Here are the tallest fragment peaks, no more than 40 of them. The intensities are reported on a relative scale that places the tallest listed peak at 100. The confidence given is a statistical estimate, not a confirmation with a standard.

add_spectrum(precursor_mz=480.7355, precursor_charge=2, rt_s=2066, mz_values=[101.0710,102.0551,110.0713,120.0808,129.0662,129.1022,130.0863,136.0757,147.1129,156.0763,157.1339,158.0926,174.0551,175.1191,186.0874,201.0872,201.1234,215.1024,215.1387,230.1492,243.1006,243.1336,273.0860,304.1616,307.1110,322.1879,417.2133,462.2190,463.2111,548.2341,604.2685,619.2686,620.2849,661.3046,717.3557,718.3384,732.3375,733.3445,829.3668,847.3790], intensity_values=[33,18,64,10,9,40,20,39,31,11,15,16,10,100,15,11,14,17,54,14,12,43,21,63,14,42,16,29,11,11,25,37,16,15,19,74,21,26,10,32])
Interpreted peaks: y_1 175.1191, y_2 304.1616, y_4 548.2341, y_5 619.2686, y_6 718.3384, y_7 847.3790, b_2 243.1336, y_1-17 158.0926, y_7-18 829.3668, a_2 215.1387, int(AE) 201.0872, E immonium 102.0551
Rank 1: IEVAEDER
Conf.: 99%
Alternatives: none in contention
Mods: none | Molecular formula: C39H65N11O17 | Calculated mass: 959.4560 Da | Error: +0.5 ppm | Intensity explained: 44% | Bond coverage: 6 of 7 | Protein match: Mitochondrial import inner membrane translocase subunit TIM44 (A0A8R2ATN2) | Organism: Bombyx mori | Order not shown by the fragments: E5-D6

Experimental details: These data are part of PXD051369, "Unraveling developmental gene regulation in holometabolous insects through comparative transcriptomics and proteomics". organism=Bombyx mori. Sample details: material: whole animal; time: egg, freshly laid (white); stage: egg. The digestion used trypsin. Setup: Orbitrap Exploris 480, HCD.